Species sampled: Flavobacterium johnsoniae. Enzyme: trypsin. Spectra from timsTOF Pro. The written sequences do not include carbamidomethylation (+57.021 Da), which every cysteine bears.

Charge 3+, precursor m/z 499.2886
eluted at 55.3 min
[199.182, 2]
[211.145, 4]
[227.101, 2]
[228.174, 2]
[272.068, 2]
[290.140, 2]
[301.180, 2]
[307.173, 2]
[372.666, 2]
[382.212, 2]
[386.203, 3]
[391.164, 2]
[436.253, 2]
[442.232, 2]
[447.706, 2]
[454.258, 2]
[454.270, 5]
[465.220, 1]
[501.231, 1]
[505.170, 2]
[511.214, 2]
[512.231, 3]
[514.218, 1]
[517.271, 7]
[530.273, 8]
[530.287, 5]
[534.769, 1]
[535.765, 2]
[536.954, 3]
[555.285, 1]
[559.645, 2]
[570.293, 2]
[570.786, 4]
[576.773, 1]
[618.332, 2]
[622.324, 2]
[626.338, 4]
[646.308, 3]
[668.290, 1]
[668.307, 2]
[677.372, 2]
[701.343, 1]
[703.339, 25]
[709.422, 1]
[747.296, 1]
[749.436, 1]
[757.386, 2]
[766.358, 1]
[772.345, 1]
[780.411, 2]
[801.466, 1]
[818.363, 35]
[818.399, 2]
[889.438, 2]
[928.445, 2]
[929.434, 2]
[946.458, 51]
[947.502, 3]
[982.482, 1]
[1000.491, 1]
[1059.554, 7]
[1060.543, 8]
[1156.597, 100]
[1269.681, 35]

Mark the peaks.
y4+ at 517.271, y5+ +E at 646.308, y6+ +G at 703.339, y7+ +D at 818.363, y8+ +K at 946.458, y9+ +I at 1059.554, y9++ at 530.273, y10+ +P at 1156.597, y11+ +I at 1269.681, y3-NH3+ at 386.203, y8-H2O+ at 928.445, y8-NH3+ at 929.434, y8-NH3++ at 465.220, y10-NH3++ at 570.293, y11-H2O++ at 626.338, a2+ at 199.182, int(IP) at 211.145

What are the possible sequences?
LIIPIKDGENIDR
Confidence: 0.99

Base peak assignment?
The identity of the m/z 1156.597 peak is y10+: the last 10 residues (PIKDGENIDR), charge 1+.